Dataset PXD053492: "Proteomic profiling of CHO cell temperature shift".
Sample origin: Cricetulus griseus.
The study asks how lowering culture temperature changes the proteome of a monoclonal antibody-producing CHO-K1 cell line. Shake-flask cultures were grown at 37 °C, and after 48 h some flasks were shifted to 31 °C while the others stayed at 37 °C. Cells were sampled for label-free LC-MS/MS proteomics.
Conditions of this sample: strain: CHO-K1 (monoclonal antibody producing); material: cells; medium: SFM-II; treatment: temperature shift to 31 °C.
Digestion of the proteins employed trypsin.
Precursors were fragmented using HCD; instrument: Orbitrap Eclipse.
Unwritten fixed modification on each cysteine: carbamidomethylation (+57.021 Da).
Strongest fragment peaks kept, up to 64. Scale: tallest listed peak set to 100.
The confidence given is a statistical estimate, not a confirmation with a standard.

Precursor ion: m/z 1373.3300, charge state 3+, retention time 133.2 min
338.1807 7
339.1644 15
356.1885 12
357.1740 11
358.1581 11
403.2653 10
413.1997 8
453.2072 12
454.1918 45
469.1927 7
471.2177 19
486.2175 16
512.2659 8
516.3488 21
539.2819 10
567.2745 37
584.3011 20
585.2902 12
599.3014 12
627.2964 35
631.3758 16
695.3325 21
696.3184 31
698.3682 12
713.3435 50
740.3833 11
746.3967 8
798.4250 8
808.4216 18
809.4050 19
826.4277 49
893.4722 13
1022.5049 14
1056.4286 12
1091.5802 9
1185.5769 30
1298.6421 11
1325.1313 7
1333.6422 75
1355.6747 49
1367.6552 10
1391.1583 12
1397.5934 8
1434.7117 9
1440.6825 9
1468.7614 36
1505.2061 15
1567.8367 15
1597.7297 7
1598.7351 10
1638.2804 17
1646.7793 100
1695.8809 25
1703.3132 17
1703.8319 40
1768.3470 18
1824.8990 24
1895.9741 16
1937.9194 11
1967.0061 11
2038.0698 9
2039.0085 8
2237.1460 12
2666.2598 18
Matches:
#1 QVQDLELPSVEVDPCGDAQAAAEGAVLGLYEFDDLKQK (confidence 99%)
Modifications: only the fixed ones
Elemental formula: C179H281N45O64S
Theoretical neutral mass: 4116.9838 Da
Precursor mass error: -3.8 ppm
Backbone bonds with an ion: 25 of 37
Observed mass: 4116.968 Da
Peak annotations:
b3-H2O 338.1807
b3-NH3 339.1644
b3 356.1885
int(QDL) 357.1740
int(DLE) 358.1581
y3 403.2653
int(PSVE) 413.1997
b4-H2O 453.2072
b4-NH3 454.1918
b4 471.2177
int(QDLE) 486.2175
int(PSVEV) 512.2659
y4 516.3488
b5-NH3 567.2745
b5 584.3011
int(PSVEVD) 627.2964
y5 631.3758
b6-H2O 695.3325
b6-NH3 696.3184
b6 713.3435
y6 746.3967
b7-H2O 808.4216
b7-NH3 809.4050
b7 826.4277
y7 893.4722
y8 1022.5049
b10-H2O 1091.5802
y9 1185.5769
y10 1298.6421
y25-NH3 2+ 1325.1313
y25 2+ 1333.6422
y11 1355.6747
precursor-NH3 3+ 1367.6552
y26 2+ 1391.1583
b13-H2O 1434.7117
y27 2+ 1440.6825
y12 1468.7614
y28 2+ 1505.2061
y13 1567.8367
y31-NH3 2+ 1638.2804
y31 2+ 1646.7793
y15 1695.8809
y32 2+ 1703.3132
y17 1895.9741
y18 1967.0061
y19 2038.0698
y21 2237.1460
y25 2666.2598